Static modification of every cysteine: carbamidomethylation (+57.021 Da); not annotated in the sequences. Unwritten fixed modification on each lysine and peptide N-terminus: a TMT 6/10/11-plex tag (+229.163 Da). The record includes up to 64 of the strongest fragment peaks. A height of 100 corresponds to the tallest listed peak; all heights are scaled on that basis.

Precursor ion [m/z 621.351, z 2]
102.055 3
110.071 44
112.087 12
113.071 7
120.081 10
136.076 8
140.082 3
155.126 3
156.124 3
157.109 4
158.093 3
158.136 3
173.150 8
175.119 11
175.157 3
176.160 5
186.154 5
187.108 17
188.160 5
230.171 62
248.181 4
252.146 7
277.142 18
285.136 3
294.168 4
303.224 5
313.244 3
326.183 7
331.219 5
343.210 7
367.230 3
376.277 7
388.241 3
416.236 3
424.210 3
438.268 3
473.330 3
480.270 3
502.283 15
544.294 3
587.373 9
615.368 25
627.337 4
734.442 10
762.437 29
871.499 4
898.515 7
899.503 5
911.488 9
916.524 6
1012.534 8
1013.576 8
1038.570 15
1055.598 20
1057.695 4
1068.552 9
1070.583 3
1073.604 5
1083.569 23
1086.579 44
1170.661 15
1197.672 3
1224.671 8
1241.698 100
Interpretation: TGNLFHRPA - 0.99
Monoisotopic mass: 1240.6879 Da; Share of listed intensity explained: 60%; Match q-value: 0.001; Source protein: Proline dehydrogenase 1, mitochondrial (PRODH, O43272); Protein positions: 592-600; Measured neutral mass: 1240.687 Da; Residues whose order the peaks leave open: P8-A9
Fragment annotation: immonium H (110.071), immonium R-NH3 (112.087), immonium F (120.081), y2 (187.108), intact tag (230.171), a1 (303.224), y3-NH3 (326.183), b1 (331.219), y3 (343.210), b2 (388.241), y4 (480.270), b3 (502.283), a4 (587.373), b4 (615.368), y5 (627.337), a5 (734.442), b5 (762.437), a6 (871.499), b6 (899.503), y8 (911.488), b7-NH3 (1038.570), b7 (1055.598), precursor (1241.698)

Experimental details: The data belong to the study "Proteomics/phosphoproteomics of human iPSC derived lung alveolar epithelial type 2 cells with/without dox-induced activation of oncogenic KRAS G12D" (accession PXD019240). The sample was prepared from Homo sapiens. Sample details: strain: iPSC line with NKX2-1 GFP and SFTPC tdTomato reporters; material: iPSC-derived alveolar epithelial type 2 cells; genotype: doxycycline-inducible KRAS G12D in AAVS1; extract: whole proteome; tmt mix: doxycycline vs vehicle. Digested with trypsin. The spectra were recorded on Q Exactive HF-X. The software merged each recognised isotope cluster into one peak at charge 1.